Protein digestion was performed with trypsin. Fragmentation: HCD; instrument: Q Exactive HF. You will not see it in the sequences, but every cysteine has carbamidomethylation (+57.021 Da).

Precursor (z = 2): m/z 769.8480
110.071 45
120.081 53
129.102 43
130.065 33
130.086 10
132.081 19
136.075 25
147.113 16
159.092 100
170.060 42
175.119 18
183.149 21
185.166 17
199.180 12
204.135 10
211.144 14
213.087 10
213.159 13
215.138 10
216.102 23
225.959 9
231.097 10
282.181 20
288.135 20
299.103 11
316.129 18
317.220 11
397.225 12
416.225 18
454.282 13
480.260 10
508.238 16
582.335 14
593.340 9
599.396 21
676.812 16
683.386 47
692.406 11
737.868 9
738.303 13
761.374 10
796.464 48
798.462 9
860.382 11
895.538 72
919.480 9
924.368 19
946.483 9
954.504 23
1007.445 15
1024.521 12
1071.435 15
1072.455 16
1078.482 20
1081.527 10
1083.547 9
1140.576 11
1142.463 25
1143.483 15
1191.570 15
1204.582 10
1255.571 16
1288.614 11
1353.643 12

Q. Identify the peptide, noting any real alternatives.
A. WPLAFWDDWM(ox)R
Conf.: near certain

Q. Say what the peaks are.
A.
F immonium: 120.081
W immonium: 159.092
y1: 175.119
internal-PLA: 282.181
b3: 397.225
y3: 508.238
y10(2+): 676.812
y6: 924.368
y7-CH4SO: 1007.445
y7: 1071.435
y8-CH4SO: 1078.482
y8: 1142.463
y9: 1255.571
y10-CH4SO: 1288.614
Likely interfering peptide: WEETEGVLQEALDKDSSHPETLINLIVLTQHLGK/5 at m/z 769.40, with y1 147.113, y2 204.135, b2 316.129, y3 317.220, y4 454.282, y5 582.335, y6 683.386, y8 895.538